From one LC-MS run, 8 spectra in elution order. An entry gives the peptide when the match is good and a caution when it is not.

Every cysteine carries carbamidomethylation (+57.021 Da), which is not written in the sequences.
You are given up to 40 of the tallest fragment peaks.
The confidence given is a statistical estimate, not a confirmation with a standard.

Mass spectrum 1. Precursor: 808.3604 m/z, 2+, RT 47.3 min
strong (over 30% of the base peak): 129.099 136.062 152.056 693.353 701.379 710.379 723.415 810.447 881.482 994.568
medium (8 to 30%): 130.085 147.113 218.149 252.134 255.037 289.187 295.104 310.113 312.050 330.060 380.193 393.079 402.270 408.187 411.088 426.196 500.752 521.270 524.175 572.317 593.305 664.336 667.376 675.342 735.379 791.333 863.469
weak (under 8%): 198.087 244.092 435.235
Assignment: SS(+79.97)SS(+79.97)LLASPSHIAAK
Estimated probability: 35%
Next best: S(+79.97)SSS(+79.97)LLASPSHIAAK (prob. 30%); SSS(+79.97)S(+79.97)LLASPSHIAAK (prob. 20%); SS(+79.97)S(+79.97)SLLASPSHIAAK (prob. 5%)
These differ only in where the modification sits.
From protein: Extended synaptotagmin-2 (Esyt2, Q3TZZ7); Observed mass: 1614.706 Da
Annotation (best match):
y1-NH3+: 130.085
y1+: 147.113
y2+: 218.149
b3-H3PO4+: 244.092
b2+: 255.037
y3+: 289.187
y4+: 402.270
b4-H3PO4+: 411.088
int(PSHI): 435.235
b5-H3PO4+: 524.175
y7+: 723.415
y8+: 810.447
y9-H2O+: 863.469
y9+: 881.482
y10+: 994.568

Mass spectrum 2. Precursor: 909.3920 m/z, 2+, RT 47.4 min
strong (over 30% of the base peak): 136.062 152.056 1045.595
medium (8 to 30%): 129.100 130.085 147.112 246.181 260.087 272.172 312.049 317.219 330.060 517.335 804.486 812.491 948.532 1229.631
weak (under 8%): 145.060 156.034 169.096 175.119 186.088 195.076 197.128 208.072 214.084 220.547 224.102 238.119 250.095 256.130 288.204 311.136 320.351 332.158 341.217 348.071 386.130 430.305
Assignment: GSSGDSDS(+79.97)PGSSSLSLAVK
Estimated probability: 70%
Next best: GSS(+79.97)GDSDSPGSSSLSLAVK (prob. 15%); GSSGDS(+79.97)DSPGSSSLSLAVK (prob. 10%)
These differ only in where the modification sits.
From protein: SH3 and PX domain-containing protein 2A (Sh3pxd2a, O89032); Observed mass: 1816.769 Da
Annotation (best match):
y1-NH3+: 130.085
b2+: 145.060
y1+: 147.112
b3-H2O+: 214.084
y2+: 246.181
int(SGD): 260.087
y3+: 317.219
b5-H2O+: 386.130
y4+: 430.305
y5+: 517.335
y8+: 804.486
y10+: 948.532
y11+: 1045.595
y13-H3PO4+: 1229.631

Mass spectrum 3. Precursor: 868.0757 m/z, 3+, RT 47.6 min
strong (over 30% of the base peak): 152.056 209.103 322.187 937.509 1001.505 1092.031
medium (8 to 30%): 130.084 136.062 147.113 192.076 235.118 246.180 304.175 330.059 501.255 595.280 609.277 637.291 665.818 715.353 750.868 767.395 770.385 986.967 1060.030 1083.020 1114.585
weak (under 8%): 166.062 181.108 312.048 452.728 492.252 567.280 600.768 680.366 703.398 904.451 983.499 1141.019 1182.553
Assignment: AHLPLGQSNSCGS(+79.97)VLPHSLATM(+15.99)TK
Estimated probability: 40%
Next best: AHLPLGQSNS(+79.97)CGSVLPHSLATM(+15.99)TK (prob. 25%); AHLPLGQS(+79.97)NSCGSVLPHSLATM(+15.99)TK (prob. 20%)
These differ only in where the modification sits.
From protein: Pleckstrin homology-like domain family B member 2 (Phldb2, Q8K1N2); Observed mass: 2601.205 Da
Annotation (best match):
y1-NH3+: 130.084
y1+: 147.113
a2+: 181.108
b2+: 209.103
int(PH): 235.118
b3-H2O+: 304.175
b3+: 322.187
y8++: 452.728
y9-H2O++: 492.252
y9++: 501.255
y5+: 567.280
y6+: 680.366
y7-CH4SO+: 703.398
y7+: 767.395
y8+: 904.451
y9-CH4SO+: 937.509
y9-H2O+: 983.499
y19-H3PO4++: 986.967
y9+: 1001.505
y21-H3PO4++: 1092.031
y10+: 1114.585
y21++: 1141.019

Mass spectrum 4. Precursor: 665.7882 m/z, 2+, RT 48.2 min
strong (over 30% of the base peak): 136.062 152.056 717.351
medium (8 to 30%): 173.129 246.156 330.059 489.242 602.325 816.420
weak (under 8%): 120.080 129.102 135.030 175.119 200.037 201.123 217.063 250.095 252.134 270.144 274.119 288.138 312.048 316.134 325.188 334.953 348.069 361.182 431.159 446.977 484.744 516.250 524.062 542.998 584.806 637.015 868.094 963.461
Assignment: SLS(+79.97)M(+15.99)VDLQDAR
Estimated probability: 90%
Next best: S(+79.97)LSM(+15.99)VDLQDAR (prob. 5%)
These differ only in where the modification sits.
Mods: phosphorylation on S3 and oxidation on M4; Error: -1.3 ppm; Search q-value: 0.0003; From protein: Disabled homolog 2-interacting protein (Dab2ip, Q3UHC7); Observed mass: 1329.562 Da; Order taken from the database: S1-L2
Annotation (best match):
a2+: 173.129
y1+: 175.119
b2+: 201.123
y2+: 246.156
b3-H3PO4+: 270.144
y3+: 361.182
y4+: 489.242
b5-H3PO4+: 516.250
y5+: 602.325
y6+: 717.351
y7+: 816.420
y8+: 963.461

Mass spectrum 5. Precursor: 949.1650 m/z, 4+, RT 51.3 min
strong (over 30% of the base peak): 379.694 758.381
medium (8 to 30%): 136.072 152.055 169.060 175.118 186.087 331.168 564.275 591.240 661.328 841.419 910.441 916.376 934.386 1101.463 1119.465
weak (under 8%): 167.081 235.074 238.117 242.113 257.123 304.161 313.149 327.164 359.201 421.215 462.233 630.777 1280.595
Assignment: GQPGSAYDGTGQPSAAYLSM(+15.99)SQGAVANANST(+79.97)PPPYER
Estimated probability: 80%
Observed mass: 3792.631 Da
Annotation:
b2-NH3+: 169.060
y1+: 175.118
b2+: 186.087
int(SM(+15.99)): 235.074
int(PGS): 242.113
int(QGA): 257.123
y2+: 304.161
int(QPS): 313.149
int(PSAA): 327.164
y5++: 331.168
y6++: 379.694
y7-H3PO4++: 421.215
y4+: 564.275
int(PGSAYD): 591.240
y5+: 661.328
y6+: 758.381
y7-H3PO4+: 841.419
b10-H2O+: 916.376
b10+: 934.386
b12-H2O+: 1101.463
b12+: 1119.465

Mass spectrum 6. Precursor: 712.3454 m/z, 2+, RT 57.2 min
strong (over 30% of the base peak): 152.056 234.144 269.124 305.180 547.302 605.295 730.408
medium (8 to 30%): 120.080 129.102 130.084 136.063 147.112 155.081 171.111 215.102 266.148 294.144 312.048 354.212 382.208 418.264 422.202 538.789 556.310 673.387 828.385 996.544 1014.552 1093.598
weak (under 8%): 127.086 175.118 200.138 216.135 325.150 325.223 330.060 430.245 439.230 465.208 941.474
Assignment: (+42.01)-ATPGNLGS(+79.97)SVLASK
Estimated probability: 55%
Next best: (+42.01)-ATPGNLGSS(+79.97)VLASK (prob. 40%)
These differ only in where the modification sits.
From protein: Phosphatidylinositol 5-phosphate 4-kinase type-2 alpha (Pip4k2a, O70172); Observed mass: 1422.676 Da
Annotation (best match):
int(PG-CO): 127.086
y1-H2O+: 129.102
y1-NH3+: 130.084
y1+: 147.112
int(PG): 155.081
int(LG): 171.111
b2+: 215.102
y2-H2O+: 216.135
y2+: 234.144
int(PGN): 269.124
b3-H2O+: 294.144
y3+: 305.180
int(PGNL): 382.208
y4+: 418.264
int(PGNLG): 439.230
b5-H2O+: 465.208
y12-H3PO4++: 556.310
y12++: 605.295
y7-H3PO4+: 673.387
y8-H3PO4+: 730.408
y8+: 828.385
y9+: 941.474
y11-H3PO4+: 1014.552

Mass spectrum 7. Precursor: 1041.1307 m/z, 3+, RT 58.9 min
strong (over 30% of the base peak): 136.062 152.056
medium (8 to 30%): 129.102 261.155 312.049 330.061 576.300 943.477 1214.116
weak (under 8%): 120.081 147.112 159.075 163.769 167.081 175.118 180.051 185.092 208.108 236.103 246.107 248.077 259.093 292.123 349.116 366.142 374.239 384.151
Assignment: TGSSS(+79.97)PPGGLSKPGSQLDSM(+15.99)LGS(+79.97)LQSDLNK
Estimated probability: 45%
Next best: TGSS(+79.97)SPPGGLSKPGSQLDSM(+15.99)LGS(+79.97)LQSDLNK (prob. 10%)
These differ only in where the modification sits.
Observed mass: 3120.370 Da
Annotation (best match):
y1-H2O+: 129.102
y1+: 147.112
b2+: 159.075
b3+: 246.107
y2+: 261.155
y3+: 374.239
y5+: 576.300
y9-H3PO4+: 943.477
y24-H3PO4++: 1214.116

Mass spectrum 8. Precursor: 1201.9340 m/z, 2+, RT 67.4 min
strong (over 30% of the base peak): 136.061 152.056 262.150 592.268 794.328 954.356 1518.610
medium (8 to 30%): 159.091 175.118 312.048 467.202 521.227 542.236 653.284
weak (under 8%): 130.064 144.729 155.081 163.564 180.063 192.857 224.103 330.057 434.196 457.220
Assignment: GPGSWWTS(+79.97)TES(+79.97)LCSDASGDSR
Estimated probability: 20%
Next best: GPGS(+79.97)WWTSTES(+79.97)LCSDASGDSR (prob. 20%); GPGSWWT(+79.97)STES(+79.97)LCSDASGDSR (prob. 15%); GPGSWWTST(+79.97)ES(+79.97)LCSDASGDSR (prob. 5%)
These differ only in where the modification sits.
Observed mass: 2401.853 Da
Annotation (best match):
b2+: 155.081
immonium W: 159.091
y1+: 175.118
y2+: 262.150
y4+: 434.196
b5-H2O+: 467.202
y5+: 521.227
y6+: 592.268
b6-H2O+: 653.284
y8+: 794.328
y9+: 954.356

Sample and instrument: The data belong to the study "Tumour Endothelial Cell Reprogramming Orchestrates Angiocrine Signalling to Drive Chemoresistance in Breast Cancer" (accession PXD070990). This one is from Mus musculus. The study asks how doxorubicin-induced reprogramming of tumour endothelial cells alters angiocrine signalling and promotes chemoresistance in the MMTV-PyMT mouse breast cancer model. For phosphoproteomics, MMTV-PyMT tumour-derived cancer cells were primed with conditioned media from tumour endothelial cells treated with vehicle or doxorubicin, then treated with vehicle (PBS) or doxorubicin for 45 minutes or 2 days. Cells lysed in 8 M urea, reduced, alkylated, trypsin-bead digested, C18 desalted; phosphopeptides enriched with TiO2; label-free LC-MS/MS on Q Exactive, Mascot search, Pescal quantification. The sample: strain: MMTV-PyMT tumour-derived cancer cells; material: cultured tumour epithelial cells; time: 2 days; extract: phosphopeptides (TiO2 enrichment). enzyme=trypsin. Mass spectrometer used: Q Exactive.